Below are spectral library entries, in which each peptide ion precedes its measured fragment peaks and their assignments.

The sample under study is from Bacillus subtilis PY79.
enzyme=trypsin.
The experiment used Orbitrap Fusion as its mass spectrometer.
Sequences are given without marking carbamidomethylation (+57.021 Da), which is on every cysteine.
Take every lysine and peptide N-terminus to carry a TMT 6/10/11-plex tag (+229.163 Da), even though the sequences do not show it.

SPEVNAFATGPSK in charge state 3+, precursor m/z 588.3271
110.071 5
120.081 28 imm. F
136.076 3
175.119 3
176.160 5
188.160 3
214.119 6 internal VN
229.168 3
230.171 32 cleaved tag
248.181 12
259.267 100
315.260 3
317.203 8 b(1)
359.242 3
375.274 3
376.277 33 y(1)
381.229 3
386.262 4 a(2)
445.243 3
446.246 14
447.314 3
463.309 22 y(2)
473.330 21
515.304 4 a(3)
543.299 39 b(3)
560.362 52 y(3)
596.362 3
608.326 7
614.371 5 a(4)
617.383 29 y(4)
642.368 38 b(4)
660.410 7
679.446 4
689.410 4
704.408 3
718.432 20 y(5)
728.415 5 a(5)
756.411 52 b(5)
760.445 6
771.458 5 y(6)-H2O
776.453 3
782.482 3
789.468 10 y(6)
799.453 10 a(6)
803.465 7
805.450 4
810.422 3 b(6)-NH3
818.503 3
827.448 63 b(6)
827.505 4
903.514 5
946.522 4 a(7)
974.516 8 b(7)
1017.625 5
1045.552 3 b(8)
1161.682 14
1318.808 22
1450.791 3
1534.883 3
1588.905 5
1606.921 44
1718.038 5
1764.047 50
1832.081 6
Conf.: 99%

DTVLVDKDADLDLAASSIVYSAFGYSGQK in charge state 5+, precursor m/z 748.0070
101.071 1 imm. Q
110.072 4
120.081 12 imm. F
136.076 12 imm. Y
159.092 1
175.120 3
176.160 1
178.239 2
201.124 3 internal TV
229.119 1 internal DL
230.171 17 cleaved tag
233.093 1
235.145 1
248.182 9
259.268 39
270.145 1
304.131 2
332.162 2
345.199 3 b(1)
369.180 2
376.277 21 y(1)
433.298 2
446.246 2 b(2)
473.330 2
487.309 2 y(2)-NH3
489.362 4
504.336 5 y(2)
545.315 6 b(3)
561.358 11 y(3)
626.421 2
628.388 1
635.393 1
648.390 13 y(4)
658.399 9 b(4)
672.389 2
686.371 2
757.474 2 b(5)
766.429 3
775.399 2
804.435 1
811.451 3 y(5)
868.475 10 y(6)
872.495 3 b(6)
880.484 5
887.468 2
1002.500 3
1015.543 2 y(7)
1016.559 2
1042.574 2 b(16)-NH3(2+)
1085.588 2 b(17)-H2O(2+)
1173.610 1 y(9)
1174.625 2
1229.757 5 b(7)
1344.782 14 b(8)
1415.819 6 b(9)
1530.846 32 b(10)
1643.930 5 b(11)
1740.951 3 b(12)-H2O
1758.957 100 b(12)
1872.040 27 b(13)
1943.077 20 b(14)
2014.109 6 b(15)
2152.160 6
2171.165 10 b(17)-NH3
Conf.: 99%

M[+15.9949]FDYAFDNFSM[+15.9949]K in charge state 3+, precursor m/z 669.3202
110.072 11
120.081 75 imm. F
136.076 19 imm. Y
176.160 4
191.118 4
230.078 4
230.171 43 cleaved tag
234.124 4
235.108 4
248.182 12
259.266 100
263.104 9
274.104 4
285.213 4
313.208 5
376.277 57 y(1)
377.207 13 b(1)
386.262 3
406.267 8
431.189 4
432.288 4
459.315 35 y(2)-CH4SO
460.278 4 b(2)-CH4SO
473.330 51
490.291 5
523.312 12 y(2)
524.275 5 b(2)
528.336 3
539.377 4
546.347 68 y(3)-CH4SO
575.305 55 b(3)-CH4SO
586.415 9
603.376 9
610.345 29 y(3)
639.303 53 b(3)
693.416 11 y(4)-CH4SO
701.442 9
704.422 6
710.374 8
738.369 33 b(4)-CH4SO
757.413 4 y(4)
774.372 6 a(4)
781.410 9
790.433 3
802.367 45 b(4)
807.458 5 y(5)-CH4SO
809.405 36 b(5)-CH4SO
812.474 10
813.477 17
845.409 7 a(5)
873.404 45 b(5)
876.472 9
877.475 23
905.461 5
922.484 5 y(6)-CH4SO
928.481 4
956.475 7 b(6)-CH4SO
976.542 5
1045.567 4
1071.501 20 b(7)-CH4SO
1135.500 7 b(7)
1185.541 11 b(8)-CH4SO
1345.751 7
1544.790 6
Conf.: 99%

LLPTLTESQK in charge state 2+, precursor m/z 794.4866
110.072 3
120.081 1
150.094 1
150.111 5
150.125 2
171.113 1 internal PT-CO
175.119 1
176.160 6
178.236 3
181.097 2 internal PT-H2O
188.160 4
199.108 1 internal PT
229.187 1
230.170 51 cleaved tag
248.181 5
259.266 100
294.182 2
315.260 22 a(1)
342.271 3
343.255 49 b(1)
376.276 12 y(1)
377.730 3
391.727 4
395.229 1
427.264 1
428.345 8 a(2)
433.297 1
456.339 24 b(2)
475.346 1
504.334 4 y(2)
540.310 1
591.368 12 y(3)
627.449 1
654.440 3 b(4)
714.905 1
720.410 6 y(4)
768.528 1
776.383 1
821.459 8 y(5)
934.542 3 y(6)
976.527 2
1035.587 3 y(7)
1076.615 1
1115.631 2
1129.502 1
1132.642 18 y(8)
1245.729 1 y(9)
1246.725 5
1430.849 12
1588.979 18
Conf.: 99%

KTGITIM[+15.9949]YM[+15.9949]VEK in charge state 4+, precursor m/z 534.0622
110.072 12
120.081 7
136.076 29 imm. Y
150.118 2
175.120 4
176.160 4
178.232 2
188.160 3
219.116 2
230.082 4
230.171 38 cleaved tag
248.182 27
259.268 84
313.245 3
367.231 8
376.277 46 y(1)
433.299 9
463.310 2
475.346 4
479.820 4
487.310 8 y(2)-H2O
490.321 3
505.320 41 y(2)
536.366 3
548.327 5
562.288 4
577.880 2
601.354 3
604.389 37 y(3)
609.878 2
614.374 6
661.410 2
675.372 3
687.426 8 y(4)-CH4SO
700.422 4
745.506 5 b(3)
751.426 3 y(4)
790.451 9
799.485 2
830.587 12 a(4)
850.489 6 y(5)-CH4SO
858.583 21 b(4)
893.569 2
915.600 8
931.637 9 a(5)
933.416 2
941.622 21 b(5)-H2O
959.630 100 b(5)
1028.691 4
1044.722 23 a(6)
1054.707 11 b(6)-H2O
1072.717 91 b(6)
1111.762 6
1155.751 35 b(7)-CH4SO
1219.752 78 b(7)
1290.823 30
1318.820 7 b(8)-CH4SO
1354.822 5 a(8)
1382.817 15 b(8)
1441.880 3
1465.852 3 b(9)-CH4SO
1472.929 17
1847.104 7
2005.236 36
Conf.: 99%